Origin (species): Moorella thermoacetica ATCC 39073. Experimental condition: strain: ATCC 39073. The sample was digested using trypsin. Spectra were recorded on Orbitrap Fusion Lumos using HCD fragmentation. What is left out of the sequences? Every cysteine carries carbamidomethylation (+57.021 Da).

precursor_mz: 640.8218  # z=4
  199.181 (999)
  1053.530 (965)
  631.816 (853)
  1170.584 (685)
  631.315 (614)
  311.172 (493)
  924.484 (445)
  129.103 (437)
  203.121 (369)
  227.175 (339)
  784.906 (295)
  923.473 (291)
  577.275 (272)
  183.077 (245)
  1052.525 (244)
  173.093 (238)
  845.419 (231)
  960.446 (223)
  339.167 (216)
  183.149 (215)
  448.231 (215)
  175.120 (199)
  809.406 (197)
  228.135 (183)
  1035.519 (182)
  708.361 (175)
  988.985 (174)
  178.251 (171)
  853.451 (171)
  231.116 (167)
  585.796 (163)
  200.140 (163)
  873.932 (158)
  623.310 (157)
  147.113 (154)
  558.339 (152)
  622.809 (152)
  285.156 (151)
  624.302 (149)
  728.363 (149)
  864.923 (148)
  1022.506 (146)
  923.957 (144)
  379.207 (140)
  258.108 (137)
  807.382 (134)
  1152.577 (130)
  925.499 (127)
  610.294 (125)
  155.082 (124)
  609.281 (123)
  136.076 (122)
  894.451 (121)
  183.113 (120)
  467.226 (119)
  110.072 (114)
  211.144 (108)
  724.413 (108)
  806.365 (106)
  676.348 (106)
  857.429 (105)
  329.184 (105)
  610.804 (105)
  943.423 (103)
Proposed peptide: EAGVQVMVEGPGHVPLN[Deamidated]HVETTMK 98%
Theoretical neutral mass: 2559.2461 Da
Bond coverage: 9 of 23
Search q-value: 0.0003
Order taken from the database: E1-G3, V4-V6, M7-V8, G10-V14, P15-L16, V19-M23
Peak identities:
  199.181 (999) (?)
  1053.530 (965) (?)
  631.816 (853) (?)
  1170.584 (685) (y10)
  631.315 (614) (?)
  311.172 (493) (?)
  924.484 (445) (?)
  129.103 (437) (y1-H2O)
  203.121 (369) (?)
  227.175 (339) (?)
  784.906 (295) (?)
  923.473 (291) (?)
  577.275 (272) (?)
  183.077 (245) (b2-H2O)
  1052.525 (244) (?)
  173.093 (238) (a2)
  845.419 (231) (y7)
  960.446 (223) (y8)
  339.167 (216) (b4-H2O)
  183.149 (215) (?)
  448.231 (215) (?)
  175.120 (199) (?)
  809.406 (197) (y15²⁺)
  228.135 (183) (int. AGV)
  1035.519 (182) (?)
  708.361 (175) (y6)
  988.985 (174) (y18²⁺)
  178.251 (171) (?)
  853.451 (171) (?)
  231.116 (167) (?)
  585.796 (163) (y10²⁺)
  200.140 (163) (?)
  873.932 (158) (y16²⁺)
  623.310 (157) (?)
  147.113 (154) (y1)
  558.339 (152) (?)
  622.809 (152) (?)
  285.156 (151) (int. GVQ)
  624.302 (149) (?)
  728.363 (149) (?)
  864.923 (148) (y16-H2O²⁺)
  1022.506 (146) (?)
  923.957 (144) (?)
  379.207 (140) (?)
  258.108 (137) (b3)
  807.382 (134) (?)
  1152.577 (130) (y10-H2O)
  925.499 (127) (?)
  610.294 (125) (?)
  155.082 (124) (?)
  609.281 (123) (?)
  136.076 (122) (?)
  894.451 (121) (?)
  183.113 (120) (?)
  467.226 (119) (b5-H2O)
  110.072 (114) (Imm-H)
  211.144 (108) (?)
  724.413 (108) (?)
  806.365 (106) (?)
  676.348 (106) (?)
  857.429 (105) (?)
  329.184 (105) (?)
  610.804 (105) (?)
  943.423 (103) (y8-NH3)